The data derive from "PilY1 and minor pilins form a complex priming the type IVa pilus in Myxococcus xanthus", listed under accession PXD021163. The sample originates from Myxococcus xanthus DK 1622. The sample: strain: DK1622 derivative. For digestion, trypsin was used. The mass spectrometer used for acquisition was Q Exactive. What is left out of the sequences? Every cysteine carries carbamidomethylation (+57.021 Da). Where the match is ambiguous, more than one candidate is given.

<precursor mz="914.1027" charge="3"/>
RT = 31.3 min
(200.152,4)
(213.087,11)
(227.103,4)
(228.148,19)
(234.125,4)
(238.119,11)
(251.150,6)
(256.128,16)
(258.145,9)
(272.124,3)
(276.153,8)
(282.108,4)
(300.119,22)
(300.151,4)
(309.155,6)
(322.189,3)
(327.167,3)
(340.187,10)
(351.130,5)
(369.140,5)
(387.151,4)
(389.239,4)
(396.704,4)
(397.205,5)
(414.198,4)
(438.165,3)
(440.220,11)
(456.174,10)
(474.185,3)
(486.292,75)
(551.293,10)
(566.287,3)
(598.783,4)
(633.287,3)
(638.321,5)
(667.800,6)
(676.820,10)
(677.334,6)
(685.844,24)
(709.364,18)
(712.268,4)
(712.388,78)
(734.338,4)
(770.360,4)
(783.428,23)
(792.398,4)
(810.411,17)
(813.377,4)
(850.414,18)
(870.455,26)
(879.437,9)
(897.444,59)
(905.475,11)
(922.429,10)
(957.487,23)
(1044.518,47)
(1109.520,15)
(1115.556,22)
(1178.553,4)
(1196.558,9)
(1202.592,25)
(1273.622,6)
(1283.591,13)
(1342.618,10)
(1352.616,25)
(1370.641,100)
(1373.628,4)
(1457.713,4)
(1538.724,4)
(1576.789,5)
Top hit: RAPPESATSPDSSSPASASSSAPEPLEK 99%
Formula: C113H182N32O47; Calculated monoisotopic mass: 2739.2835 Da; Bonds covered: 21 of 27; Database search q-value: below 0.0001; Source protein: Uncharacterized protein (MXAN_4293, Q1D4F5); Species: Myxococcus xanthus; Neutral mass: 2739.286 Da
Annotated peaks:
a2: 200.15
int. PD: 213.09
int. PE: 227.10
b2: 228.15
int. SPA-H2O: 238.12
int. SPA: 256.13
y2-H2O: 258.15
int. SSP: 272.12
y2: 276.15
int. SPD-H2O: 282.11
int. SPD: 300.12
int. PASA: 327.17
int. EPL: 340.19
int. SPDS: 387.15
y3: 389.24
b8-H2O^2: 396.70
int. PASAS: 414.20
b9-H2O^2: 440.22
int. PDSSS: 474.19
y4: 486.29
b5: 551.29
int. PEPLE: 566.29
b12^2: 598.78
b13-H2O^2: 633.29
b6: 638.32
y14-NH3^2: 677.33
y14^2: 685.84
b7: 709.36
y6: 712.39
b15^2: 734.34
y7: 783.43
b8-H2O: 792.40
b8: 810.41
b17^2: 813.38
y8: 870.46
b9-H2O: 879.44
b9: 897.44
y19^2: 922.43
y9: 957.49
y10: 1044.52
b11: 1109.52
y11: 1115.56
b12-H2O: 1178.55
b12: 1196.56
y12: 1202.59
y13: 1273.62
b13: 1283.59
b14-H2O: 1352.62
precursor^2: 1370.64
y15: 1457.71
b16: 1538.72